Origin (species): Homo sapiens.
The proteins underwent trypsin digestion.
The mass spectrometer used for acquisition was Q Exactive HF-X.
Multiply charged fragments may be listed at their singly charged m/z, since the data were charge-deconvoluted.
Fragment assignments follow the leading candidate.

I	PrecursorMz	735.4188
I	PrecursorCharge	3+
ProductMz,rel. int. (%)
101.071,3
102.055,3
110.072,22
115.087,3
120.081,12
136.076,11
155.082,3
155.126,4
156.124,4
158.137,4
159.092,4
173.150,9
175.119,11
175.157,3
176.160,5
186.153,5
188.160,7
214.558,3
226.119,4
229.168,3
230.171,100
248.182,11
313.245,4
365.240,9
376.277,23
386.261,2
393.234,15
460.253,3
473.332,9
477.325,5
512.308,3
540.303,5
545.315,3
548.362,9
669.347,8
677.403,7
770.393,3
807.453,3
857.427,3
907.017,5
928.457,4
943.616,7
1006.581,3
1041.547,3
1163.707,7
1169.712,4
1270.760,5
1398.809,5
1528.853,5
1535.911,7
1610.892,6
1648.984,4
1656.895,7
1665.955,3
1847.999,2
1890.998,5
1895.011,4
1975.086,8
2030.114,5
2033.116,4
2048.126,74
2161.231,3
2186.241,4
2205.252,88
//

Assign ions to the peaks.
y1 +K[TMT6plex] at 376.277, y2 +T at 477.325, y3 +A at 548.362, y4 +E at 677.403, y6 +K[TMT6plex]E at 1163.707, y10 at 1535.911, b1 +[TMT6plex]-Y at 393.234, b2 +F at 540.303, b3 +E at 669.347, b4 +T at 770.393, b5 +S at 857.427, b6 +A at 928.457, b7 +L at 1041.547, b8 +K[TMT6plex] at 1398.809, b10 +EE at 1656.895, a1 at 365.240, a2 at 512.308, immonium E at 102.055, immonium F at 120.081, immonium Y at 136.076, intact tag at 230.171

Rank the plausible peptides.
[TMT6plex]-YFETSALK[TMT6plex]EEATK[TMT6plex] (confidence 99%)

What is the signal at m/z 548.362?
That peak, m/z 548.362, is y3: the last 3 residues (ATK), charge 1+.

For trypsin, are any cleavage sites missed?
After K8; 1 in total.